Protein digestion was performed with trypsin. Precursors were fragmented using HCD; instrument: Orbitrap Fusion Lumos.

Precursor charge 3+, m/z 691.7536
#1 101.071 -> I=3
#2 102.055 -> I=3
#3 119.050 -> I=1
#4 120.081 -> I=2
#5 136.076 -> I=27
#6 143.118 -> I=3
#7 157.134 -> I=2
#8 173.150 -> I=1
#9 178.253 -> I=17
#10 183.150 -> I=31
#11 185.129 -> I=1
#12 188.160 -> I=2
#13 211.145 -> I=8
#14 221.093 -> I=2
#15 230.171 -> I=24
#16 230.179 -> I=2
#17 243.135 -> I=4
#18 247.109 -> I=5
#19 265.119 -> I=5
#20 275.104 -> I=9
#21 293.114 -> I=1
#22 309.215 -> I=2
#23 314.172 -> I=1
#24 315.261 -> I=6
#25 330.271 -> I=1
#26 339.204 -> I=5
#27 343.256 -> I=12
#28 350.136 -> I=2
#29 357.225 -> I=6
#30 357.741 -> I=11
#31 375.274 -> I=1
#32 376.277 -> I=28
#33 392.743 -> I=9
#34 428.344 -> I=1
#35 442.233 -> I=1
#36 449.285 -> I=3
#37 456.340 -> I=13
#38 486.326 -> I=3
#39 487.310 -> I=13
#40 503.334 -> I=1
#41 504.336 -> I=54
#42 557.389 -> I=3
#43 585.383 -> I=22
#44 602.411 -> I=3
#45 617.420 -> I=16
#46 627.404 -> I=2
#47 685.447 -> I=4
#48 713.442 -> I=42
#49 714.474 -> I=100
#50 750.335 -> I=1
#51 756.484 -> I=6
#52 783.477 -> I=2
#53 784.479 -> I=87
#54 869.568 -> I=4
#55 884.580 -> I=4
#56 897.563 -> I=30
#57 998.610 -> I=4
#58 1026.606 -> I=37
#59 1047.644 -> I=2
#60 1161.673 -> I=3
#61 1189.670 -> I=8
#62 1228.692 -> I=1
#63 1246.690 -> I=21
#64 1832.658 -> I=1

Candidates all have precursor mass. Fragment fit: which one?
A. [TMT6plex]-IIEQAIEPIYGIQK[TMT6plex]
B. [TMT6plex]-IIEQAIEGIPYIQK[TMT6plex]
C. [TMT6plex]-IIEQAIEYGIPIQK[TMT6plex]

Answer: C, [TMT6plex]-IIEQAIEYGIPIQK[TMT6plex]. Matched b and y ions by option: 12 for A, 12 for B and 17 for C.

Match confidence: 99%
Fragment assignments: {"y1": 376.277, "y2": 504.336, "y3": 617.420, "y3^2": 309.215, "y4": 714.474, "y4^2": 357.741, "y6": 884.580, "y7": 1047.644, "b1": 343.256, "b2": 456.340, "b3": 585.383, "b4": 713.442, "b5": 784.479, "b6": 897.563, "b7": 1026.606, "b8": 1189.670, "b9": 1246.690, "y2-H2O": 486.326, "y2-NH3": 487.310, "b9-H2O": 1228.692, "a1": 315.261, "a2": 428.344, "a3": 557.389, "a4": 685.447, "a5": 756.484, "a6": 869.568, "a7": 998.610, "a8": 1161.673, "internal AI-CO": 157.134, "internal IP-CO": 183.150, "internal AI": 185.129, "internal IP": 211.145, "internal YG": 221.093, "internal IE": 243.135, "internal EY-CO": 265.119, "internal EY-H2O": 275.104, "internal EY": 293.114, "internal AIE": 314.172, "internal PIQ": 339.204, "internal EYG": 350.136, "internal IEQA": 442.233, "immonium Q": 101.071, "immonium E": 102.055, "immonium Y": 136.076, "whole tag": 230.171}